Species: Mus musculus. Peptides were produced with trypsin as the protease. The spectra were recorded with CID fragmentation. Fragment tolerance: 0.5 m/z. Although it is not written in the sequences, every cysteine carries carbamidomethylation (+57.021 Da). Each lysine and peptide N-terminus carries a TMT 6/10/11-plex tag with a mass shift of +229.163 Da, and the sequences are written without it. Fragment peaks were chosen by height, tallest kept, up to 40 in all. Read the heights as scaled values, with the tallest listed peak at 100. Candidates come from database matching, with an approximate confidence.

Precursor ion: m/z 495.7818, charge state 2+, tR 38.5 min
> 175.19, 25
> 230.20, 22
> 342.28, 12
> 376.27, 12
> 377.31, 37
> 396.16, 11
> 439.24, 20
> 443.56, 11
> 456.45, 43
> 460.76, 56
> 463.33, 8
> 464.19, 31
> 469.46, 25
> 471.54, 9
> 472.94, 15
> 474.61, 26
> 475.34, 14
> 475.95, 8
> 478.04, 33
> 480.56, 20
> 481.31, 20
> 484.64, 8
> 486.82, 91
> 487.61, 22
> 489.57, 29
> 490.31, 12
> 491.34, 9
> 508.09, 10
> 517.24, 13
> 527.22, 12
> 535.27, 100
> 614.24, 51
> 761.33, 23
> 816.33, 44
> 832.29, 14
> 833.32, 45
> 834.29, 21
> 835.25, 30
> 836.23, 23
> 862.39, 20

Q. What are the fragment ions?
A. y1 = 175.19, b1 = 377.31, y4-NH3 = 439.24, y4 = 456.45, b2 = 464.19, precursor-H2O++ = 486.82, b3-H2O = 517.24, y5 = 527.22, b3 = 535.27, y6 = 614.24, b6 = 816.33

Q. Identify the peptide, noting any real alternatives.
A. FSAPPSR
Assignment confidence: 90%

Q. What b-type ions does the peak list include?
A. b1, b2, b3 and b6.

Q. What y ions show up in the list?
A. y1, y4, y5 and y6.

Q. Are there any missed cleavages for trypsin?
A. No.